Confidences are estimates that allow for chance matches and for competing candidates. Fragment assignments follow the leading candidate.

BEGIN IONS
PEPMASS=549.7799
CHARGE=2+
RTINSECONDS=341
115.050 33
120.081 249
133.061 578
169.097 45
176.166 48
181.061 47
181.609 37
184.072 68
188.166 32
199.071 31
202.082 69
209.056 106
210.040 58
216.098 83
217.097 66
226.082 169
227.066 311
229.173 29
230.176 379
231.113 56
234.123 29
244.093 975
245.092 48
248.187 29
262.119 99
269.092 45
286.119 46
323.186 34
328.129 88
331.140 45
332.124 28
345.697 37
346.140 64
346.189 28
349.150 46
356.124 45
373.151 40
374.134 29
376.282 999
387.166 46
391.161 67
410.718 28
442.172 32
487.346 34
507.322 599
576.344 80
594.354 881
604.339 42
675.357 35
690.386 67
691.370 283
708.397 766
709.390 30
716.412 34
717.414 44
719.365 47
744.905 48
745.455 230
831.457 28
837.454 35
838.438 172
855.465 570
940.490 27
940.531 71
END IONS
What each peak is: 376.282 y1, 507.322 y2, 594.354 y3, 708.397 y4, 855.465 y5, 244.093 b2, 391.161 b3, 576.344 y3-H2O, 690.386 y4-H2O, 691.370 y4-NH3, 345.697 y4-H2O 2+, 346.189 y4-NH3 2+, 837.454 y5-H2O, 838.438 y5-NH3, 226.082 b2-H2O, 227.066 b2-NH3, 373.151 b3-H2O, 374.134 b3-NH3, 216.098 a2, 184.072 NS-H2O internal, 202.082 NS internal, 234.123 FN-CO internal, 262.119 FN internal, 331.140 FNS-H2O internal, 349.150 FNS internal, 120.081 imm. F
Leading candidate: DQFNSMK(+229.16)
Certainty: almost certain, 98%
Could also be: none
Mods: a TMT 6/10/11-plex tag on K7
Monoisotopic mass: 1097.5378 Da
Precursor mass error: +6.7 ppm
Matched intensity: 71%
Bond coverage: 5 of 6
Taxon: Escherichia coli
Measured neutral mass: 1097.545 Da
Order not shown by the fragments: D1-Q2

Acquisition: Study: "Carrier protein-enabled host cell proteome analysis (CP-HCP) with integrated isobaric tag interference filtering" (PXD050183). Sample species: Escherichia coli. The sample: strain: DH5-alpha; material: cell lysate digest; medium: LB broth. For digestion, trypsin was used. Spectra from Orbitrap Fusion, fragmentation method HCD.